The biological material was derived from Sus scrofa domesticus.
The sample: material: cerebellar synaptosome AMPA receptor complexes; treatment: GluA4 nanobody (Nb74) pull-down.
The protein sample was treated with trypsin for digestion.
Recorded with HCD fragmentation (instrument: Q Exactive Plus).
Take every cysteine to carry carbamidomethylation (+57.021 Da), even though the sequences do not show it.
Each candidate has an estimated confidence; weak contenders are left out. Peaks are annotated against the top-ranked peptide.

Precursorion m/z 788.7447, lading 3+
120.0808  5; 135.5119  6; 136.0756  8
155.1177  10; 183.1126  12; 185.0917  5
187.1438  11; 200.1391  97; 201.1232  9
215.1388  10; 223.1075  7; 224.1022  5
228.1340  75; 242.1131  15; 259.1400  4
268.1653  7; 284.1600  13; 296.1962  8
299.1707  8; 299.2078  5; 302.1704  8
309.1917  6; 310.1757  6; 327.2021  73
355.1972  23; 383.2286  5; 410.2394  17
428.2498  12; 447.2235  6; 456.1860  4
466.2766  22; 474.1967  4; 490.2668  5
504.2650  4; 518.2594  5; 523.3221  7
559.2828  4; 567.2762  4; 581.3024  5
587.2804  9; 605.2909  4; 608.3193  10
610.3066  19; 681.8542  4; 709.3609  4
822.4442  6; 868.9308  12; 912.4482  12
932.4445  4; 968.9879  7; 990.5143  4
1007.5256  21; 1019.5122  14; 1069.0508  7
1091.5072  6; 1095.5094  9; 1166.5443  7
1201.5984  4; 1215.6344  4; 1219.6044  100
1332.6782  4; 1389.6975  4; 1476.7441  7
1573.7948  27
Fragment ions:
m/z 466.2766: y(3) +YRK
m/z 581.3024: y(4) +D
m/z 709.3609: y(5) +Q
m/z 822.4442: y(6) +L
m/z 1007.5256: y(8) +GQ
m/z 504.2650: y(8)^2
m/z 1219.6044: y(10) +PD
m/z 610.3066: y(10)^2
m/z 1332.6782: y(11) +I
m/z 1389.6975: y(12) +G
m/z 1476.7441: y(13) +S
m/z 1573.7948: y(14) +P
m/z 868.9308: y(15)^2 +Y
m/z 912.4482: y(16)^2 +S
m/z 968.9879: y(17)^2 +I
m/z 1019.5122: y(18)^2 +T
m/z 1069.0508: y(19)^2 +V
m/z 228.1340: b(2) +NL
m/z 327.2021: b(3) +V
m/z 428.2498: b(4) +T
m/z 1201.5984: y(10)-18
m/z 309.1917: b(3)-18
m/z 310.1757: b(3)-17
m/z 410.2394: b(4)-18
m/z 523.3221: b(5)-18
m/z 200.1391: a(2)
m/z 299.2078: a(3)
m/z 183.1126: int(VT-18)
m/z 185.0917: int(PS)
m/z 187.1438: int(TI-28)
m/z 201.1232: int(VT)
m/z 215.1388: int(TI)
m/z 224.1022: int(PSG-18)
m/z 242.1131: int(PSG)
m/z 268.1653: int(GIP)
m/z 284.1600: int(TIS-18)
m/z 299.1707: int(GQL)
m/z 302.1704: int(TIS)
m/z 355.1972: int(PSGI)
m/z 567.2762: int(PSGIPD)
m/z 136.0756: immonium Y
Peptide matches: {"NLVTISYPSGIPDGQLQDYRK": "99%"}
Modifications: none; Molecular formula: C105H166N28O34; Backbone bonds with an ion: 15 of 20; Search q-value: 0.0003; Residues whose order the peaks leave open: N1-L2, P12-D13, G14-Q15, Y19-K21